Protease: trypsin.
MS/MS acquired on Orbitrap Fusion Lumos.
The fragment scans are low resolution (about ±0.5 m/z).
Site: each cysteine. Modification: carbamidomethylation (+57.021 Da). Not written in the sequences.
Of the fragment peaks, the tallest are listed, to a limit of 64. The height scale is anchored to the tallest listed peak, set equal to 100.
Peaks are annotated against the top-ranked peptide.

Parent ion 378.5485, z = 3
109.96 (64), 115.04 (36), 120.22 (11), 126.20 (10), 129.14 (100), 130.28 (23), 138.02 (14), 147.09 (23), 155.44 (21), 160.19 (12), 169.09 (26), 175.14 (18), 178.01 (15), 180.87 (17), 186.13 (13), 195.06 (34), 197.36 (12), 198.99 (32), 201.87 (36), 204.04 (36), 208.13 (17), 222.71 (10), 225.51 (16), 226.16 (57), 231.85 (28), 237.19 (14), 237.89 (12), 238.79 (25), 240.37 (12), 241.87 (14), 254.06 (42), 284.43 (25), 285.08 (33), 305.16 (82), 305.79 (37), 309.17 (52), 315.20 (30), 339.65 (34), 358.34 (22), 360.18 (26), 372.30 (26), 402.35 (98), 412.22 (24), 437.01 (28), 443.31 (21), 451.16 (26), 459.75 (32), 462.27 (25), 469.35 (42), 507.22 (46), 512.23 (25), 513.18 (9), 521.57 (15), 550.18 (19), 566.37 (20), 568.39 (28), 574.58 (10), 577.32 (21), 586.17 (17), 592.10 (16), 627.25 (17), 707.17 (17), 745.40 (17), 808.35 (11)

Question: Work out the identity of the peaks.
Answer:
147.09,y1
204.04,y2
305.16,y3
402.35,y4
627.25,y6
226.16,b2
507.22,b5
254.06,b5(2+)
129.14,y1-18
186.13,y2-18
208.13,b2-18

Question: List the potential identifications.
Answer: KPPPSPQPTGK (confidence 99%)

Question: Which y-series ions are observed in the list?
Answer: y1, y2, y3, y4 and y6.